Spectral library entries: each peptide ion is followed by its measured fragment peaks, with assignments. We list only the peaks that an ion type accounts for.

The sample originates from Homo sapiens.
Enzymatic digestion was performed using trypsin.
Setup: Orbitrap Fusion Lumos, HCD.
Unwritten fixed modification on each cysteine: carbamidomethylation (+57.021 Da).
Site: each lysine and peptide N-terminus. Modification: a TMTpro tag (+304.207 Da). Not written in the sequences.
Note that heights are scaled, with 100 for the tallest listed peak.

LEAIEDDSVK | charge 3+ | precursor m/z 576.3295
175.071 1 DS-CO internal
185.056 2 DS-H2O internal
203.066 3 DS internal
215.139 2 IE-CO internal
227.066 6 ED-H2O internal
231.061 2 DD internal
243.134 2 IE internal
245.077 1 ED internal
275.698 1 y2++
300.083 6 DDS-H2O internal
305.215 4 intact tag
318.094 3 DDS internal
342.093 6 EDD-H2O internal
358.161 2 IED internal
360.104 3 EDD internal
390.304 2 a1
418.299 10 b1
451.321 100 y1
519.347 2 a2
547.342 30 b2
550.389 25 y2
590.384 5 a3
600.369 2 b3-H2O
618.379 95 b3
637.421 15 y3
703.468 6 a4
713.452 1 b4-H2O
731.463 47 b4
734.438 2 y4-H2O
752.448 6 y4
832.511 1 a5
849.465 2 y5-H2O
860.506 15 b5
867.475 7 y5
975.533 5 b6
978.507 2 y6-H2O
996.518 3 y6
1090.560 5 b7
1159.581 13 b8-H2O
1177.591 3 b8
Probability correct: 99%

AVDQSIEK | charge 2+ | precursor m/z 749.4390
305.214 90 intact tag
348.256 22 a1
376.251 68 b1
451.320 100 y1
475.320 39 b2
580.363 40 y2
590.347 78 b3
675.435 9 y3-H2O
693.447 15 y3
718.405 14 b4
740.929 28 precursor-NH3++
780.478 12 y4
805.436 29 b5
908.540 18 y5
918.519 18 b6
919.522 19 b6 M+1
1023.562 16 y6
1047.567 14 b7
Probability correct: 99%

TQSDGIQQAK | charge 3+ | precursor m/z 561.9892
260.087 5 SDG internal
261.682 3 y2++
305.214 9 intact tag
406.262 13 b1
451.320 60 y1
516.312 3 b2-H2O
522.357 52 y2
534.321 19 b2
621.352 7 b3
632.404 4 y3-H2O
633.389 10 y3-NH3
650.416 23 y3
736.380 22 b4
761.448 12 y4-NH3
765.411 3 a5
775.391 4 b5-H2O
778.474 7 y4
793.401 100 b5
878.490 17 a6
888.475 3 b6-H2O
906.485 28 b6
1034.544 7 b7
Probability correct: 99%

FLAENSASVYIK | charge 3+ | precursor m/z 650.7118
136.076 19 immonium Y
159.076 2 SA internal
174.087 2 NS-CO internal
184.071 5 NS-H2O internal
201.087 4 AE internal
202.082 4 NS internal
226.082 6 EN-H2O internal
228.098 11 SAS-H2O internal
244.093 3 EN internal
246.109 1 SAS internal
305.214 5 intact tag
315.130 2 AEN internal
350.171 2 SVY internal
424.288 2 a1
451.320 100 y1
452.283 17 b1
537.372 2 a2
564.405 66 y2
565.368 44 b2
608.409 2 a3
636.405 65 b3
709.458 1 y3-H2O
727.468 75 y3
737.453 4 a4
765.448 65 b4
826.537 9 y4
851.495 2 a5
861.479 1 b5-H2O
879.490 27 b5
913.569 14 y5
938.527 2 a6
948.511 10 b6-H2O
966.522 9 b6
984.605 2 y6
1009.565 1 a7
1019.546 3 b7-H2O
1037.559 8 b7
1106.581 43 b8-H2O
1124.591 10 b8
1205.649 4 b9-H2O
1223.660 2 b9
Probability correct: 99%

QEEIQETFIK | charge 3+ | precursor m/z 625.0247
120.081 28 immonium F
433.273 20 b1
451.320 91 y1
562.316 22 b2
564.405 61 y2
691.359 100 b3
711.472 22 y3
804.443 57 b4
932.502 21 b5
Probability correct: 99%